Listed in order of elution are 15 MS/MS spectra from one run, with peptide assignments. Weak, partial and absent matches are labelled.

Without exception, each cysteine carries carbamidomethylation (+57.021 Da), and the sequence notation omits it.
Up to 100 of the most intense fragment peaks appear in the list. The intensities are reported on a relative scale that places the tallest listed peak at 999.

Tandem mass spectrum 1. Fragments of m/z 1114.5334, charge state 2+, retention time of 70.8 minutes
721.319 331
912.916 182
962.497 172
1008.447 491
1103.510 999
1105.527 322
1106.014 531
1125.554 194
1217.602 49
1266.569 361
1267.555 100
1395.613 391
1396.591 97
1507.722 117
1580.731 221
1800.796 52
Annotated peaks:
721.319 y7
1103.510 y11
1266.569 y12
1395.613 y13
1580.731 y15
1800.796 y17
1008.447 y19(2+)
962.497 b9
1125.554 b10
1507.722 b14
1105.527 p-H2O(2+)
1106.014 p-NH3(2+)
First choice: IVSQGYGKEYPVADNSSNSGR - probable
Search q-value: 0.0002 | Protein: OmpA family protein (PP_1502, Q88MR7) | Protein positions: 216-236 | Observed mass: 2227.052 Da

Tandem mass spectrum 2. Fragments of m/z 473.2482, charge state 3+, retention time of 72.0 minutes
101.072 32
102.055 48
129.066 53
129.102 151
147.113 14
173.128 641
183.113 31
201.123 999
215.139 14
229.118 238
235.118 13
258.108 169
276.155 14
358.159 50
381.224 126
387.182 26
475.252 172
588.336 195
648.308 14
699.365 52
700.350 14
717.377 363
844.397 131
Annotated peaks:
147.113 y1
276.155 y2
201.123 b2
387.182 b4
844.397 b9
129.102 y1-H2O
183.113 b2-H2O
173.128 a2
102.055 imm. E
First choice: TVADEGSIARAAEK - probable
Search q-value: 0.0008 | Protein: LysR family transcriptional regulator (CRX57_26010, A0A2C5WEZ6) | Protein positions: 11-24 | Observed mass: 1416.723 Da

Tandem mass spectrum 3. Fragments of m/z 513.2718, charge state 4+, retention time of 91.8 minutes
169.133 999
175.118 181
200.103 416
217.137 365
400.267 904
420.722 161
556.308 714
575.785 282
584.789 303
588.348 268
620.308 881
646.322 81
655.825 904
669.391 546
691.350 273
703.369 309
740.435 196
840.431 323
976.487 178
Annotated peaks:
175.118 y1
588.348 y6
703.369 y7
840.431 y8
420.722 y8(2+)
584.789 y11(2+)
620.308 y12(2+)
655.825 y13(2+)
691.350 y14(2+)
556.308 b5
669.391 b6
740.435 b7
575.785 y11-H2O(2+)
200.103 int QA
First choice: KVQAELAAAEQAHDGTALAR - probable
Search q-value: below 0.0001 | Protein: Probable ATP-binding protein YheS (yheS, Q88RD6) | Protein positions: 93-112 | Observed mass: 2049.058 Da

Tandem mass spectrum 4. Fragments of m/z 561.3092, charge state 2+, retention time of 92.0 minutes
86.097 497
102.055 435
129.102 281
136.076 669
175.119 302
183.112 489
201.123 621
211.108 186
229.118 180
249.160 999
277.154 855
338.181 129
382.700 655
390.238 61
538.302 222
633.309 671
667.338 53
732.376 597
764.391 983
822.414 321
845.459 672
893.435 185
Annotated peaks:
175.119 y1
338.181 y2
633.309 y5
732.376 y6
845.459 y7
277.154 b2
390.238 b3
249.160 a2
86.097 imm. L/I
136.076 imm. Y
First choice: YLLVASHYR - secure
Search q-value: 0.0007 | Protein: Cysteine--tRNA ligase (cysS, Q88IU4) | Protein positions: 291-299 | Observed mass: 1120.604 Da

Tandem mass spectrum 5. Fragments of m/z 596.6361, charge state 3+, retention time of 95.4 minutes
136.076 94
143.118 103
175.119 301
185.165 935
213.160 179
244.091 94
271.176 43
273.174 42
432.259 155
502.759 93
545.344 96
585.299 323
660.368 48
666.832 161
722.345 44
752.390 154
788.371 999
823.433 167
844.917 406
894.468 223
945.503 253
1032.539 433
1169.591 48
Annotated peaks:
175.119 y1
432.259 y3
545.344 y4
273.174 y4(2+)
660.368 y5
945.503 y8
1032.539 y9
1169.591 y10
585.299 y10(2+)
666.832 y11(2+)
788.371 y13(2+)
844.917 y14(2+)
213.160 b2
722.345 y12-NH3(2+)
185.165 a2
244.091 int DQ
136.076 imm. Y
First choice: VLDQYHSGLDDIKER - secure
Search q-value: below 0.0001 | Protein: Lon protease (lon-I, Q88MX5) | Protein positions: 354-368 | Observed mass: 1786.886 Da

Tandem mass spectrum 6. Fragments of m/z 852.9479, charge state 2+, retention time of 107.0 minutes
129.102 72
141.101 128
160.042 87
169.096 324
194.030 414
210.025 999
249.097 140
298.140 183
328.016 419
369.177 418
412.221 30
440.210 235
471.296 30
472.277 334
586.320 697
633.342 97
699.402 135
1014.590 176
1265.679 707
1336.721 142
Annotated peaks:
586.320 y6
699.402 y7
1265.679 y13
633.342 y13(2+)
1336.721 y14
169.096 b2
369.177 b4
440.210 b5
129.102 y1-H2O
141.101 a2
412.221 a5
298.140 int PAE
First choice: APAEAPAAQAQLPLGDGK - probable
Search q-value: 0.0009 | Protein: SPOR domain-containing protein (PP_5077, Q88CV3) | Protein positions: 288-305 | Observed mass: 1703.881 Da

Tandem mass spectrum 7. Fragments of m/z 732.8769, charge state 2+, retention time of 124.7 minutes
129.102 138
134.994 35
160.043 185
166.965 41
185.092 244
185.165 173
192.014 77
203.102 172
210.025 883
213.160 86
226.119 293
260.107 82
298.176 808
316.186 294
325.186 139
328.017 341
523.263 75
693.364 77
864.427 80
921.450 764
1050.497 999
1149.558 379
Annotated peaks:
523.263 y4
693.364 y6
864.427 y8
921.450 y9
1050.497 y10
1149.558 y11
203.102 b2
316.186 b3
185.092 b2-H2O
298.176 b3-H2O
185.165 int LV-CO
213.160 int LV
First choice: TTLVEGGNGLSNFR - secure
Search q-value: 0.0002 | Protein: DUF1329 domain-containing protein (PP_0766, Q88PT2) | Protein positions: 140-153 | Observed mass: 1463.739 Da

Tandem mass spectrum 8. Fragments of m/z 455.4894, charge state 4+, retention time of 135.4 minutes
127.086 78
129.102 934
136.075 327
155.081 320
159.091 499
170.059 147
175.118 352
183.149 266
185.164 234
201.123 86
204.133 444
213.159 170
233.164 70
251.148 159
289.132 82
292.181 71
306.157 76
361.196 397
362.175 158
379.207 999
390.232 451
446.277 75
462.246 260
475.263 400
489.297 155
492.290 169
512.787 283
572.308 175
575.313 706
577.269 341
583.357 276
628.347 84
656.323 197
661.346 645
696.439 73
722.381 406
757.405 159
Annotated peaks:
175.118 y1
361.196 y2
462.246 y3
577.269 y4
251.148 b2
757.405 b7
379.207 b7(2+)
512.787 b10(2+)
475.263 b9-H2O(2+)
159.091 imm. W
First choice: IHVAHAQPLGAFDTWR - probable
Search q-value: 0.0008 | Protein: Precorrin-6Y C(5,15)-methyltransferase (cobL, Q88DJ5) | Protein positions: 372-387 | Observed mass: 1817.928 Da

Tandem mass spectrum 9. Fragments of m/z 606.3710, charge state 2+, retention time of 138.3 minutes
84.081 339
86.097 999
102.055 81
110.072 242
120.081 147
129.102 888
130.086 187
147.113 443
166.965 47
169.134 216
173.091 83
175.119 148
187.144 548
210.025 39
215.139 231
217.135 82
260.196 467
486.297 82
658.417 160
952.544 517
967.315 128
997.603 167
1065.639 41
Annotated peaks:
147.113 y1
260.196 y2
486.297 y4
997.603 y8
215.139 b2
952.544 b8
1065.639 b9
129.102 y1-H2O
130.086 y1-NH3
187.144 a2
84.081 imm. K-NH3
86.097 imm. L/I
102.055 imm. E
First choice: TLLERIPELK - probable
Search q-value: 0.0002 | Protein: Fe/S biogenesis protein NfuA (nfuA, Q88KB2) | Protein positions: 169-178 | Observed mass: 1210.727 Da

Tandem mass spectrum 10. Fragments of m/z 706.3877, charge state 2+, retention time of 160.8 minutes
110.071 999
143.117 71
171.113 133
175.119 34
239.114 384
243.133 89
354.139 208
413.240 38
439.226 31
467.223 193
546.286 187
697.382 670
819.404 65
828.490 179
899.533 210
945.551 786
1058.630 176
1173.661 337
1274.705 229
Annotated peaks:
175.119 y1
945.551 y9
1058.630 y10
1173.661 y11
1274.705 y12
239.114 b2
354.139 b3
467.223 b4
439.226 a4
697.382 p-H2O(2+)
143.117 int GI-CO
171.113 int GI
110.071 imm. H
First choice: HTDLPISVGFGIR - probable
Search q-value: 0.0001 | Protein: Tryptophan synthase alpha chain (trpA, Q88RP7) | Protein positions: 203-215 | Observed mass: 1410.761 Da

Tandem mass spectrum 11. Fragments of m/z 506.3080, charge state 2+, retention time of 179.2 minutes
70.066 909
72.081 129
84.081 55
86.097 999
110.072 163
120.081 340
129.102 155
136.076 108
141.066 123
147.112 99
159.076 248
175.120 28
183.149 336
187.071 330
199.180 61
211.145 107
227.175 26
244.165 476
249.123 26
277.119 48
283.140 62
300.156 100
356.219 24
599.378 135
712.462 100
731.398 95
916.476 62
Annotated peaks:
147.112 y1
244.165 y2
599.378 y5
712.462 y6
187.071 b2
300.156 b3
129.102 y1-H2O
159.076 a2
183.149 int LP-CO
199.180 int LL-CO
211.145 int LP
227.175 int LL
356.219 int ELL
70.066 imm. P
84.081 imm. K-NH3
86.097 imm. L/I
First choice: GELLELLPK - uncertain; GELLEILPK - uncertain
Mass alone cannot separate the I and L versions.
Observed mass: 1010.601 Da

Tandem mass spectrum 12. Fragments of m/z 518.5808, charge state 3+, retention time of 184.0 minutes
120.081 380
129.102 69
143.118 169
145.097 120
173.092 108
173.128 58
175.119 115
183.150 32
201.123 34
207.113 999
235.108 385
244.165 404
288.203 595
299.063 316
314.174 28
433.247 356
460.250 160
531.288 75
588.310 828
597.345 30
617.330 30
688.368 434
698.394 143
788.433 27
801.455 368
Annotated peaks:
175.119 y1
288.203 y2
460.250 y4
531.288 y5
588.310 y6
788.433 y8
173.092 b2
145.097 a2
120.081 imm. F
First choice: TAEDMFASLGAGDLR - probable; TAEDM[Oxidation]FAALGAGDLR - outside chance
Different peptides fit this precursor.
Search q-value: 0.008 | Protein: GTP pyrophosphokinase (relA, Q88MB8) | Protein positions: 547-561 | Observed mass: 1552.721 Da

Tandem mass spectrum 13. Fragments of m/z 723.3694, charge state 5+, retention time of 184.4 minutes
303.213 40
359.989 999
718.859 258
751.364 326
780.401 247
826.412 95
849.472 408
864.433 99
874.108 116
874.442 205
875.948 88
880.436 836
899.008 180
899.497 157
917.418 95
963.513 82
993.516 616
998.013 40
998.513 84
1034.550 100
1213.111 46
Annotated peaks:
826.412 y15(2+)
875.948 y16(2+)
998.013 y18(2+)
874.108 y25(3+)
880.436 b7
993.516 b8
874.442 y25(3+) M+1
998.513 y18(2+) M+1
First choice: RFQVYGELPVEGGSVMLVDDYGHHPTEVAAVIK - uncertain
Observed mass: 3611.811 Da

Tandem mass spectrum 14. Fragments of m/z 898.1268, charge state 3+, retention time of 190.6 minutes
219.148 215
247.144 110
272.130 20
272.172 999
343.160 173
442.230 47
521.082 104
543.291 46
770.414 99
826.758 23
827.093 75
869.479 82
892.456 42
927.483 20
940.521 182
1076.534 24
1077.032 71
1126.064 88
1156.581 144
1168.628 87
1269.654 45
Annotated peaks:
927.483 y8
1156.581 y11
1269.654 y12
1076.534 y19(2+)
1126.064 y20(2+)
826.758 y23(3+)
343.160 b4
442.230 b5
892.456 p-NH3(3+)
First choice: VDGAVVDKDFMFVLGATHVCQAGKK - probable
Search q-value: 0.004 | Protein: Tyrosine--tRNA ligase (tyrS, Q88QQ2) | Protein positions: 365-389 | Observed mass: 2691.359 Da
Probable second peptide in the scan: FVESYDIAVNLGVDPR (2+), giving b2 247.144, y2 272.172, y5 543.291, y7 770.414, y8 869.479, y9 940.521, y11 1168.628

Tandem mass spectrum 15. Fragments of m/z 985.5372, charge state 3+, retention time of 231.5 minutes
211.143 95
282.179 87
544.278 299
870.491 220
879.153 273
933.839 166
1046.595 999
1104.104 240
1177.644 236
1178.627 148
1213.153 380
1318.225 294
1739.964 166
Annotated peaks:
1739.964 y16
870.491 y16(2+)
1046.595 y20(2+)
1104.104 y21(2+)
1177.644 y22(2+)
1213.153 y23(2+)
1318.225 y25(2+)
879.153 y25(3+)
211.143 int PI
282.179 int PIA
544.278 int PIAFD
First choice: GVYPIAFDPAALPADKVSQAAVDELLKR - outside chance; GVYPIAFDPAALPADKVSQAAVDELIKR - outside chance
Mass alone cannot separate the I and L versions.
Observed mass: 2953.590 Da

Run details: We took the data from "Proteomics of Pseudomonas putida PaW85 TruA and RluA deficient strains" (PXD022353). Sampled organism(s): Pseudomonas putida KT2440. Experimental condition: strain: PaW85 (KT2440 isogenic); material: whole cells; genotype: rluA deletion; medium: M9 glucose + casamino acids; time: mid-log phase. Protease for the digest: trypsin. Instrument of acquisition: LTQ Orbitrap XL.